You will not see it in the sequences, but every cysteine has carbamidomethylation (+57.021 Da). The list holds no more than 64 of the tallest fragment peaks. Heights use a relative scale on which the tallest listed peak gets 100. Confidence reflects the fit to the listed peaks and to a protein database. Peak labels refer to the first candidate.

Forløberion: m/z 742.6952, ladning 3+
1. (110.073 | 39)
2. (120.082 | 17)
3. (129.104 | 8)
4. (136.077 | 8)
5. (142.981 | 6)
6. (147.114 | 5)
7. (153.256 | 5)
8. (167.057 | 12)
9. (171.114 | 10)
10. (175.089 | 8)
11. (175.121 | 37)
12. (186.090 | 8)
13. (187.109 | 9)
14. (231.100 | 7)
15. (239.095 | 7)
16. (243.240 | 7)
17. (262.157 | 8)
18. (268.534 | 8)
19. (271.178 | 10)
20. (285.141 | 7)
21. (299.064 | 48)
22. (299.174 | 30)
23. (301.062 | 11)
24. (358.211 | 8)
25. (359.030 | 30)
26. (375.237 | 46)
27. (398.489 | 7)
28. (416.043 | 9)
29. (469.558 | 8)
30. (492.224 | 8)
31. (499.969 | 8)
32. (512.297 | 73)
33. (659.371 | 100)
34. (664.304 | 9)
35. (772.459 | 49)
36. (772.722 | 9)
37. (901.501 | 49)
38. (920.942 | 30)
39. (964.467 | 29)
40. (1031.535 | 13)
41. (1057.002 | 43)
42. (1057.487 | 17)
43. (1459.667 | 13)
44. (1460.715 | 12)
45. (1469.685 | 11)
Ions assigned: y1 +R at 175.121, y3 +SI at 375.237, y4 +H at 512.297, y5 +F at 659.371, y6 +L at 772.459, y7 +E at 901.501, y12 at 1459.667, y15²⁺ +PFH at 920.942, y16²⁺ +S at 964.467, y18²⁺ +GQ at 1057.002, b2 +IG at 171.114, b3 +Q at 299.174, y3-NH3 at 358.211, a3 at 271.178, int(GQ) at 186.090, immonium H at 110.073, immonium F at 120.082
Putative peptide: IGQSPFHGQDEEELFHSIR
Confidence in the match: very strong
Modified residues: none
Chemical formula: C98H144N28O32
Calculated mass: 2225.0501 Da
Precursor mass error: +6.1 ppm
Explained intensity: 66%
Protein's organism: Homo sapiens
Residues the ladder does not order: P5-H7, G8-E12, S17-I18

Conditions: Taxonomy: Homo sapiens. Note that fragmentation was by HCD.